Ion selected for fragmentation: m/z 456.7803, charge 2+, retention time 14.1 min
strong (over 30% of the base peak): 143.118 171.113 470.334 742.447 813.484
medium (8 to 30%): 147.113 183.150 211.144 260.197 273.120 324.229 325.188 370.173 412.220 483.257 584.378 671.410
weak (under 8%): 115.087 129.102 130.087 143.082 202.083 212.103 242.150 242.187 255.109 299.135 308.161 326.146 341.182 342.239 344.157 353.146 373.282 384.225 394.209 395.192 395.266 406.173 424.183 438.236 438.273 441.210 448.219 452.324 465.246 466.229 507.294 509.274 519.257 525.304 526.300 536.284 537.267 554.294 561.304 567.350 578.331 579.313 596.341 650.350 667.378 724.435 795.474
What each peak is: 115.087: internal AA-28 | 129.102: y1-18 | 130.087: y1-17 | 143.082: internal AA | 143.118: a2 | 147.113: y1 | 171.113: b2 | 183.150: internal PI-28 | 202.083: internal SN | 211.144: internal PI | 212.103: internal NP | 242.150: b3 | 242.187: y2-18 | 255.109: internal ASN-18 | 260.197: y2 | 273.120: internal ASN | 299.135: internal SNP | 324.229: internal PIL | 325.188: internal NPI | 344.157: internal AASN | 370.173: internal ASNP | 373.282: y3 | 412.220: internal SNPI | 438.273: internal NPIL | 452.324: y4-18 | 470.334: y4 | 567.350: y5-17 | 584.378: y5 | 671.410: y6 | 724.435: y7-18 | 742.447: y7 | 795.474: y8-18 | 813.484: y8
Proposed peptide: VAASNPILK
Probability: 0.99
Chemical formula: C41H73N11O12
Precursor mass error: +2.2 ppm
Intensity explained: 82%
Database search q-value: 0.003
From protein: Inositol-1-monophosphatase (LOC111012748, A0A6J1CM74)

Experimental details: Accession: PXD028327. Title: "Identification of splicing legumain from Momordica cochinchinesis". The specimen is from Momordica cochinchinensis. The sample: material: seed; extract: purified legumain fraction, SDS-PAGE gel band. Digest: trypsin. Instrument = LTQ Orbitrap Elite; fragmentation = HCD.